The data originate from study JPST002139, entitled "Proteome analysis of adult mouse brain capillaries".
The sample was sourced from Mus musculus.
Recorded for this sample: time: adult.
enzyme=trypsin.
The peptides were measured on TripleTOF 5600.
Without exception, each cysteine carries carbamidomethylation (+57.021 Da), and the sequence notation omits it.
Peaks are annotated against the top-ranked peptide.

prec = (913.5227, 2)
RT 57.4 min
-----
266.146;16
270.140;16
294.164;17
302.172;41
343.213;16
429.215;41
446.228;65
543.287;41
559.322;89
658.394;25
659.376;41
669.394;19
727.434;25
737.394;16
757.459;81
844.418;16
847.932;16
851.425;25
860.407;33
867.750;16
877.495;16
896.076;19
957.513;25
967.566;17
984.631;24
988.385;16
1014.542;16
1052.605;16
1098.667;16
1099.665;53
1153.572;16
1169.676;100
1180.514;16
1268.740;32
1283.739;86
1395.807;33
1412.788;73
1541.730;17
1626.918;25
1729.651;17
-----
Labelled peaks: 446.228: y4+, 559.322: y5+, 658.394: y6+, 757.459: y7+, 1098.667: y10+, 1169.676: y11+, 1283.739: y12+, 302.172: b3+, 429.215: y4-NH3+
Rank 1: LSTIQNADLIVVIQNGK, probability 0.99
Mods: none | Chemical formula: C80H140N22O26 | Error: -0.0 ppm | Backbone bonds with an ion: 8 of 16 | Source protein: ATP-dependent translocase ABCB1 (Abcb1a, P21447) | Species: Mus musculus | Neutral mass: 1825.031 Da | Stretches of unproven order: L1-T3, I4-Q5, D8-I10, Q14-K17